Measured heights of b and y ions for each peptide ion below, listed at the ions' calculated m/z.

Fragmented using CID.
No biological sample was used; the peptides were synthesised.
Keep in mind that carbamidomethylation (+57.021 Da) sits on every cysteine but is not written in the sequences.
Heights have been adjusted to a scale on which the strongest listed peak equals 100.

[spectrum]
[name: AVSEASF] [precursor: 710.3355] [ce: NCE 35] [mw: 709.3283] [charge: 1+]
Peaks
639.2985 18.0 "y6"
545.2566 100.0 "b6"
540.2300 36.0 "y5"
458.2245 76.0 "b5"
453.1980 8.0 "y4"
387.1874 17.0 "b4"
324.1554 5.0 "y3"
258.1448 2.0 "b3"
253.1183 3.0 "y2"

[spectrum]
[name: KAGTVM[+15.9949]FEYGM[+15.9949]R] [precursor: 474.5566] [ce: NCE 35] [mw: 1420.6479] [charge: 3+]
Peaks
880.4233 8.0 "b8"
818.3502 19.0 "y6"
751.3807 8.0 "b7"
671.2817 15.0 "y5"
647.2838 3.0 "y11^2"
624.2754 3.0 "b11^2"
604.3123 29.0 "b6"
550.7577 1.0 "b10^2"
542.2391 100.0 "y4"
532.7306 2.0 "y8^2"
522.2469 18.0 "b9^2"
483.1964 7.0 "y7^2"
457.2769 19.0 "b5"
440.7153 64.0 "b8^2"
409.6787 20.0 "y6^2"
379.1758 46.0 "y3"
376.1940 7.0 "b7^2"
358.2085 3.0 "b4"
336.1445 4.0 "y5^2"
322.1544 3.0 "y2"
302.6598 27.0 "b6^2"
271.6232 17.0 "y4^2"
257.1608 2.0 "b3"
175.1190 2.0 "y1"

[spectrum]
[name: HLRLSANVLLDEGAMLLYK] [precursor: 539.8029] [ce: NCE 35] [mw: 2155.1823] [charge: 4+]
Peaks
1152.5969 2.0 "y10"
1039.5128 6.0 "y9"
924.4859 11.0 "y8"
924.0140 3.0 "b17^2"
891.5159 1.0 "b8"
867.4720 19.0 "b16^2"
818.9344 2.0 "y15^2"
810.9299 20.0 "b15^2"
795.4433 39.0 "y7"
792.4475 2.0 "b7"
775.4183 1.0 "y14^2"
745.4097 62.0 "b14^2"
739.8998 9.0 "y13^2"
738.4219 20.0 "y6"
709.8912 53.0 "b13^2"
682.8784 16.0 "y12^2"
681.3804 33.0 "b12^2"
678.4045 13.0 "b6"
673.7151 3.0 "y18^3"
670.6995 13.0 "b18^3"
667.3848 61.0 "y5"
636.0204 2.0 "y17^3"
633.3441 6.0 "y11^2"
616.8591 98.0 "b11^2"
607.3674 3.0 "b5"
578.6504 54.0 "b16^3"
576.8021 6.0 "y10^2"
559.3456 72.0 "b10^2"
536.3442 3.0 "y4"
520.3354 30.0 "b4"
502.8036 100.0 "b9^2"
497.2756 52.0 "b14^3"
473.5965 49.0 "b13^3"
462.7466 12.0 "y8^2"
454.5894 14.0 "b12^3"
446.2616 24.0 "b8^2"
423.2602 26.0 "y3"
411.5752 19.0 "b11^3"
407.2514 3.0 "b3"
398.2253 19.0 "y7^2"
396.7274 4.0 "b7^2"
373.2328 18.0 "b10^3"
369.7146 7.0 "y6^2"
339.7059 2.0 "b6^2"
335.5382 8.0 "b9^3"
334.1960 13.0 "y5^2"
310.1761 33.0 "y2"
297.8435 3.0 "b8^3"
268.6758 2.0 "y4^2"
260.6714 2.0 "b4^2"
251.1503 2.0 "b2"
226.8064 8.0 "b6^3"

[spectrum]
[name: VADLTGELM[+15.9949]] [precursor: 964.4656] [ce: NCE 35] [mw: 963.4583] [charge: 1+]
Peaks
865.3972 2.0 "y8"
799.4196 100.0 "b8"
794.3600 18.0 "y7"
686.3356 68.0 "b7"
679.3331 14.0 "y6"
566.2490 29.0 "y5"
557.2930 4.0 "b6"
500.2715 10.0 "b5"
465.2014 17.0 "y4"
408.1799 2.0 "y3"
399.2238 3.0 "b4"
286.1397 1.0 "b3"
279.1373 4.0 "y2"

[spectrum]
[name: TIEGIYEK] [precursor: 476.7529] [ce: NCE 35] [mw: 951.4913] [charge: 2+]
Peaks
738.3668 100.0 "y6"
609.3243 14.0 "y5"
439.2187 3.0 "y3"
426.2291 1.0 "y7^2"
344.1816 5.0 "b3"
215.1390 22.0 "b2"

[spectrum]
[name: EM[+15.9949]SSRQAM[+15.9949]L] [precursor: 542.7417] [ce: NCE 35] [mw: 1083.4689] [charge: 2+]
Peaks
953.3815 3.1 "b8"
808.3982 25.0 "y7"
806.3461 20.3 "b7"
735.3090 3.1 "b6"
634.3341 12.5 "y5"
607.2504 3.1 "b5"
478.2330 20.3 "y4"
477.1944 100.0 "b8^2"
451.1493 3.1 "b4"
404.7027 7.8 "y7^2"
403.6767 9.4 "b7^2"
364.1173 3.1 "b3"
350.1744 6.2 "y3"
279.1373 59.4 "y2"
277.0853 3.1 "b2"

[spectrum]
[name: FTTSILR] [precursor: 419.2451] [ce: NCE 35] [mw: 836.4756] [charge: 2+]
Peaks
690.4145 2.0 "y6"
589.3668 33.0 "y5"
488.3191 5.0 "y4"
401.2871 100.0 "y3"
295.1870 1.0 "y5^2"
288.2030 2.0 "y2"
249.1234 14.0 "b2"

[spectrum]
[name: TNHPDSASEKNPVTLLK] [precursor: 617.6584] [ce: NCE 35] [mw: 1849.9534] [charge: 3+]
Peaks
1067.4752 4.0 "b10"
939.3802 10.0 "b9"
912.5877 2.0 "y8"
852.9312 4.0 "b16^2"
818.4387 36.0 "y15^2"
810.3376 5.0 "b8"
796.3892 8.0 "b15^2"
784.4927 19.0 "y7"
749.9092 100.0 "y14^2"
739.8472 1.0 "b14^2"
723.3057 2.0 "b7"
701.3828 3.0 "y13^2"
689.3233 2.0 "b13^2"
670.4498 24.0 "y6"
643.8694 13.0 "y12^2"
600.3533 20.0 "y11^2"
591.2627 17.0 "b11^2"
573.3970 5.0 "y5"
565.2365 7.0 "b5"
534.2413 4.0 "b10^2"
521.3188 2.0 "y9^2"
474.3286 4.0 "y4"
456.7975 4.0 "y8^2"
392.7500 5.0 "y7^2"
373.2809 2.0 "y3"
353.1568 13.0 "b3"
335.7285 7.0 "y6^2"
260.1969 2.0 "y2"
216.0979 3.0 "b2"

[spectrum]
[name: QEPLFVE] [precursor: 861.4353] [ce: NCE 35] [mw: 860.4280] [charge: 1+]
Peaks
714.3821 71.0 "b6"
615.3137 28.0 "b5"
604.3341 100.0 "y5"
468.2453 4.0 "b4"
394.1973 3.0 "y3"
355.1612 1.0 "b3"

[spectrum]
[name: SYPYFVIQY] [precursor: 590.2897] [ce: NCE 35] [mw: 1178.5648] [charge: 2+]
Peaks
998.4982 9.0 "b8"
929.4767 4.0 "y7"
870.4396 8.0 "b7"
757.3555 100.0 "b6"
669.3607 5.0 "y5"
658.2871 10.0 "b5"
522.2922 8.0 "y4"
511.2187 3.0 "b4"
423.2238 67.0 "y3"
310.1397 4.0 "y2"
182.0812 3.0 "y1"

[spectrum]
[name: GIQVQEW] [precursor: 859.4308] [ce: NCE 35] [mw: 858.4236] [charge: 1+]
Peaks
689.3253 10.0 "y5"
655.3409 100.0 "b6"
561.2667 10.0 "y4"
526.2984 14.0 "b5"
462.1983 10.0 "y3"
398.2398 13.0 "b4"
334.1397 1.0 "y2"
299.1714 8.0 "b3"